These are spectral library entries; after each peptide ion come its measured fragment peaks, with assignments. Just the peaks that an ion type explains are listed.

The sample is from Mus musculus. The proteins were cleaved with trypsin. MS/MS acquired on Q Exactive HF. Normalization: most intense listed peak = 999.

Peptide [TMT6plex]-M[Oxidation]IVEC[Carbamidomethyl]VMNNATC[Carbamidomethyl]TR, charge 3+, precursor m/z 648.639
133.0433 154 imm C(cam)
158.0928 94 y_1-NH3+
175.1192 306 y_1+
230.1704 999 cleaved tag
377.2057 206 b_1+
426.2916 108 b_2-CH4SO+
490.2899 218 b_2+
525.3602 183 b_3-CH4SO+
537.2454 172 y_4+
589.3591 106 b_3+
608.2825 107 y_5+
654.4030 149 b_4-CH4SO+
718.4014 170 b_4+
722.3243 126 y_6+
814.4323 133 b_5-CH4SO+
836.3674 125 y_7+
878.4319 117 b_5+
967.4083 72 y_8+
Conf.: 99%

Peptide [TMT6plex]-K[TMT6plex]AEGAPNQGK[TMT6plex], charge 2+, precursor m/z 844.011
230.1705 999 cleaved tag
376.2761 134 y_1+
433.2969 187 y_2+
458.2877 50 b_5++
544.3295 68 y_3-NH3+
559.4349 149 a_1+
561.3557 95 y_3+
587.4288 358 b_1+
630.4711 48 a_2+
658.3731 50 y_4-NH3+
658.4673 96 b_2+
675.3989 29 y_4+
759.5121 89 a_3+
772.4522 449 y_5+
787.5087 166 b_3+
835.4968 60 precursor-NH3++
887.5721 286 a_5+
900.5087 131 y_7+
915.5672 262 b_5+
1100.5901 120 y_9+
1126.6621 31 b_7+
Conf.: 99%

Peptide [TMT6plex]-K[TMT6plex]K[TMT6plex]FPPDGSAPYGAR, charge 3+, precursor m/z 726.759
136.0757 154 imm Y
158.0924 144 y_1-NH3+
175.1190 289 y_1+
230.1701 999 cleaved tag
318.1447 92 PYG internal
472.8461 165 b_2++
546.2677 46 y_5-NH3+
563.2926 41 y_5+
587.4280 120 b_1+
634.3303 45 y_6+
700.9471 122 b_6++
772.9727 84 b_8++
778.3837 627 y_8+
893.4106 46 y_9+
990.4628 96 y_10+
1087.5179 232 y_11+
Conf.: 99%

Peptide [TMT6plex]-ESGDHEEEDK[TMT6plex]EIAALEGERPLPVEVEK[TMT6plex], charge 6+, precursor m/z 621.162
230.1702 707 cleaved tag
244.1579 86 y_2-H2O++
376.2757 999 y_1+
378.1795 424 b_5++
442.7010 292 b_6++
487.3075 208 y_2-H2O+
505.3182 936 y_2+
507.2223 191 b_7++
538.9263 247 b_10+++
571.7435 77 b_8++
581.9403 626 b_11+++
602.3351 75 EDK[TMT6plex] internal
604.3866 314 y_3+
618.2933 731 b_4+
629.2563 85 b_9++
643.3152 105 b_13+++
643.6487 188 b_13+++ isotope
666.9937 90 b_14+++
715.4195 102 y_4-H2O+
733.4283 80 y_4+
755.3519 98 b_5+
872.4065 80 b_11++
Conf.: 99%